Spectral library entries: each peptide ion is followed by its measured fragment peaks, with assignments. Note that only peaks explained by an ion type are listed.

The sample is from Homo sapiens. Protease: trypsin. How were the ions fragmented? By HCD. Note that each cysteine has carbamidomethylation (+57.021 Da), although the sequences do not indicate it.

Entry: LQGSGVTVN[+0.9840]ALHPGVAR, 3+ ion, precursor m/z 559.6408
101.072	5 (imm Q)
110.072	22 (imm H)
129.103	22 (GV-CO internal)
145.061	4 (GS internal)
157.098	2 (GV internal)
173.129	16 (VT-CO internal)
175.119	13 (y1)
183.113	3 (VT-H2O internal)
184.072	7 (GSG-H2O internal)
186.088	5 (QG internal)
201.124	10 (VT internal)
202.083	5 (GSG internal)
214.156	5 (a2)
225.124	26 (b2-NH3)
240.134	5 (GVT-H2O internal)
242.150	41 (b2)
244.129	3 (SGV internal)
246.157	5 (y2)
250.154	4 (y5(2+))
258.145	8 (GVT internal)
299.172	9 (b3)
301.151	9 (GSGV internal)
318.683	13 (y6(2+))
322.188	4 (ALH internal)
375.226	3 (y7(2+))
402.246	4 (y4)
410.743	14 (y8(2+))
437.216	4 (N[+0.9840]ALH internal)
468.257	42 (y9(2+))
482.268	4 (y5-NH3)
499.300	100 (y5)
517.792	20 (y10(2+))
525.273	3 (b6-NH3)
568.316	39 (y11(2+))
580.813	5 (b12-H2O(2+))
617.850	4 (y12(2+))
618.350	4 (y12(2+)+i)
636.358	31 (y6)
646.362	7 (y13(2+))
689.877	5 (y14(2+))
709.382	4 (y15-H2O(2+))
709.885	4 (y15-H2O(2+)+i)
718.386	14 (y15(2+))
718.889	16 (y15(2+)+i)
749.442	21 (y7)
773.906	7 (y16-NH3(2+))
820.480	28 (y8)
910.471	4 (b10-H2O)
918.483	5 (y9-NH3)
935.507	96 (y9)
1034.578	28 (y10)
1135.624	29 (y11)
Match confidence: almost certain

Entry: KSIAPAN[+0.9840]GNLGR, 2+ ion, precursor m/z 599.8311
175.119	4 (y1)
198.124	3 (b2-H2O)
201.122	3 (SI internal)
216.135	4 (b2)
311.209	3 (b3-H2O)
329.221	3 (b3)
400.209	7 (y8(2+))
400.255	25 (b4)
516.290	27 (y5)
590.832	4 (prec-H2O(2+))
591.320	6 (prec-NH3(2+))
702.353	4 (y7)
799.407	100 (y8)
870.446	38 (y9)
983.525	20 (y10)
1052.556	4 (y11-H2O)
1070.553	33 (y11)
Match confidence: almost certain

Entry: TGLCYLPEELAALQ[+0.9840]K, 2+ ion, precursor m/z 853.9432
102.056	2 (imm E)
129.103	6 (y1-H2O)
130.087	2 (y1-NH3)
133.044	16 (imm C(cam))
136.077	17 (imm Y)
147.114	7 (y1)
159.077	5 (b2)
171.113	2 (GL internal)
199.110	2 (PE-CO internal)
227.103	2 (PE internal)
244.167	3 (a3)
254.152	6 (b3-H2O)
258.146	6 (y2-H2O)
272.161	14 (b3)
274.123	3 (LC internal)
276.157	2 (y2)
296.108	15 (CY-CO internal)
324.103	14 (CY internal)
331.145	5 (GLC internal)
356.146	8 (PEE internal)
389.240	3 (y3)
404.199	5 (a4)
432.193	9 (b4)
437.188	13 (LCY internal)
460.279	7 (y4)
469.233	6 (LPEE internal)
531.314	8 (y5)
540.270	6 (PEELA internal)
567.265	10 (a5)
577.242	7 (b5-H2O)
595.257	11 (b5)
611.310	11 (PEELAA internal)
644.395	5 (y6)
680.344	11 (a6)
690.329	8 (b6-H2O)
708.342	6 (b6)
773.437	2 (y7)
902.486	2 (y8)
999.540	100 (y9)
1112.628	22 (y10)
1275.694	12 (y11)
Match confidence: almost certain

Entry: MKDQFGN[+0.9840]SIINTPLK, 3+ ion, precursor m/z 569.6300
120.081	14 (imm F)
129.102	21 (y1-H2O)
130.086	4 (y1-NH3)
147.113	22 (y1)
260.088	2 (GN[+0.9840]S internal)
260.144	2 (b2)
260.196	8 (y2)
320.123	2 (FGN[+0.9840] internal)
357.250	83 (y3)
440.285	3 (y4-H2O)
458.299	11 (y4)
554.331	9 (y5-H2O)
555.312	7 (y5-NH3)
572.338	37 (y5)
650.292	2 (b5)
667.415	4 (y6-H2O)
668.400	4 (y6-NH3)
685.425	100 (y6)
707.321	3 (b6)
798.507	11 (y7)
822.346	3 (b7)
885.538	9 (y8)
891.352	13 (b8-H2O)
909.384	11 (b8)
Match confidence: highly likely

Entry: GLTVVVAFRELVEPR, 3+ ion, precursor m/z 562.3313
120.081	5 (imm F)
143.118	31 (a2)
158.093	1 (y1-NH3)
171.113	13 (b2)
171.149	5 (VV-CO internal)
173.129	18 (TV-CO internal)
175.119	9 (y1)
183.113	4 (TV-H2O internal)
199.144	4 (VV internal)
201.124	9 (TV internal)
215.139	2 (LT internal)
244.165	2 (a3)
254.150	19 (b3-H2O)
255.146	7 (y2-NH3)
272.172	74 (y2)
282.181	1 (TVV-H2O internal)
300.191	2 (TVV internal)
353.218	13 (b4-H2O)
371.229	2 (b4)
401.213	2 (y3)
449.761	1 (y7(2+))
452.288	4 (b5-H2O)
500.284	5 (y4)
523.292	6 (y8(2+))
556.328	4 (prec-H2O(3+))
558.812	18 (y9(2+))
608.346	50 (y10(2+))
613.368	2 (y5)
657.880	100 (y11(2+))
707.415	33 (b13(2+))
742.412	4 (y6)
748.938	2 (y13-H2O(2+))
757.938	49 (y13(2+))
881.479	3 (y7-NH3)
1099.597	4 (y9-NH3)
Match confidence: almost certain